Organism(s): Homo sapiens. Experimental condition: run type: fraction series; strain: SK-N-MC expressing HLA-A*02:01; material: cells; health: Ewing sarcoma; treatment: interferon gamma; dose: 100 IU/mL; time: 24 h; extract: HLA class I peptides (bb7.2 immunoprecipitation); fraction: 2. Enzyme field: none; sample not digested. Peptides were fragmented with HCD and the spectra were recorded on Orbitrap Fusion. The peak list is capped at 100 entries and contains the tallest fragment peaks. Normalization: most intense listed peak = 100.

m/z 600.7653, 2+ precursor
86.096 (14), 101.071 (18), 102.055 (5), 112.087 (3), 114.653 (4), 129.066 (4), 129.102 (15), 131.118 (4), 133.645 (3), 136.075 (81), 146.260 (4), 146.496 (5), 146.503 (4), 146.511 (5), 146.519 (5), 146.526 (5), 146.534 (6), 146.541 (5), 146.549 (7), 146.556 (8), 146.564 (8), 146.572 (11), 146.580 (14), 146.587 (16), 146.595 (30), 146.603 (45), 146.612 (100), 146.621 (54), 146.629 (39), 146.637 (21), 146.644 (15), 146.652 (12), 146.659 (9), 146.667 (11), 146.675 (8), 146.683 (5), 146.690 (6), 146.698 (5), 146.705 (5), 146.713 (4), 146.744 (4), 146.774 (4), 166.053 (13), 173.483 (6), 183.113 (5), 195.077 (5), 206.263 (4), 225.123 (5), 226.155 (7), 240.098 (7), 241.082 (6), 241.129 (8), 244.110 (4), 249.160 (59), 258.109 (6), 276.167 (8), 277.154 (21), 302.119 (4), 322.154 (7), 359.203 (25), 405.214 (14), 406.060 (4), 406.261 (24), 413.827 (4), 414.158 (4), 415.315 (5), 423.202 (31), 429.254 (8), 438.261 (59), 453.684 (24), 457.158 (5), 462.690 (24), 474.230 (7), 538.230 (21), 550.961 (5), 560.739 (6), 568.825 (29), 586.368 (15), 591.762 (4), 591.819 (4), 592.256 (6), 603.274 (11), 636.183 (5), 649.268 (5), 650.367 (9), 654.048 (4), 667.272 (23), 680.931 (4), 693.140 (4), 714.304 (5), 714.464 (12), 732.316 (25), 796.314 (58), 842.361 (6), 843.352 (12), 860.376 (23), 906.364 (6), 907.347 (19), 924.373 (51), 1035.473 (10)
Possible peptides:
- YLQEEDTRM(ox): 0.99
PTMs: oxidation on M9; Elemental formula: C49H77N13O20S; Calculated monoisotopic mass: 1199.5129 Da; Precursor error: +2.7 ppm; Share of listed intensity explained: 42%
Peak labels:
86.096 imm. L/I
101.071 imm. Q
102.055 imm. E
112.087 imm. R-NH3
136.075 imm. Y
166.053 y1
249.160 a2
277.154 b2
322.154 y2
359.203 y3-CH4SO
405.214 b3
423.202 y3
453.684 y7-H2O++
462.690 y7++
474.230 y4-CH4SO
538.230 y4
591.762 parent-H2O++
592.256 parent-NH3++
603.274 y5-CH4SO
667.272 y5
732.316 y6-CH4SO
796.314 y6
860.376 y7-CH4SO
906.364 y7-H2O
907.347 y7-NH3
924.373 y7
1035.473 b8